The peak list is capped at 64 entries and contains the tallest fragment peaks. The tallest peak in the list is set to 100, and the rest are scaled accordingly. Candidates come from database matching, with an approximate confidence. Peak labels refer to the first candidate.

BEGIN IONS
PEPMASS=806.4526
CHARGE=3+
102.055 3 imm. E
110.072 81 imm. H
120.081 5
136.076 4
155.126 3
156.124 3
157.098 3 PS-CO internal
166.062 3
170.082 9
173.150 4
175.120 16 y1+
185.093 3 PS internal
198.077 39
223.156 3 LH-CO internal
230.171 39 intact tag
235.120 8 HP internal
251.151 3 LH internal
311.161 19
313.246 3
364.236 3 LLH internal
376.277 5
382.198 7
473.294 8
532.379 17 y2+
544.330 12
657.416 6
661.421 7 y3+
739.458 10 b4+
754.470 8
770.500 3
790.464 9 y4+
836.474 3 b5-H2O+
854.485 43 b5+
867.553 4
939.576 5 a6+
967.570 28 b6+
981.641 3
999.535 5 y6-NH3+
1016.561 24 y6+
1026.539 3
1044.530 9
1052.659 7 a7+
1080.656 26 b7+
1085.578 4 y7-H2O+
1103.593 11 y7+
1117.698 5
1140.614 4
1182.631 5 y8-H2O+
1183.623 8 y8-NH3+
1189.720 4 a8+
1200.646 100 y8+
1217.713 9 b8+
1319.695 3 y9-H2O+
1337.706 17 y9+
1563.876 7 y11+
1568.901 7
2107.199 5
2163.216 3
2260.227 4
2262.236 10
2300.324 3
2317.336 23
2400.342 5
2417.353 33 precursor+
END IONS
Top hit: (+229.16)-PLAK(+100.02)DLLHPSPEEEK(+229.16)R
Confidence in the match: probable, 90%
Alternatives: none in contention
Modified residues: a TMT 6/10/11-plex tag on the N-terminus, succinylation on K4 and a TMT 6/10/11-plex tag on K15; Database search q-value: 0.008; Protein match: Small ribosomal subunit protein eS27 (RPS27, P42677); Residues: 2-17; Residues the ladder does not order: P1-K4, P11-E12

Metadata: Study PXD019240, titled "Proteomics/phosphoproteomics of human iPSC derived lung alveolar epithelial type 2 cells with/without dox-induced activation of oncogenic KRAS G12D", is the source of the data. organism=Homo sapiens. Sample conditions: strain: iPSC line with NKX2-1 GFP and SFTPC tdTomato reporters; material: iPSC-derived alveolar epithelial type 2 cells; genotype: doxycycline-inducible KRAS G12D in AAVS1; extract: whole proteome; tmt mix: doxycycline vs vehicle. Protein cleavage by trypsin. Instrument for these spectra: Q Exactive HF-X. Multiply charged fragments may be listed at their singly charged m/z, since the data were charge-deconvoluted.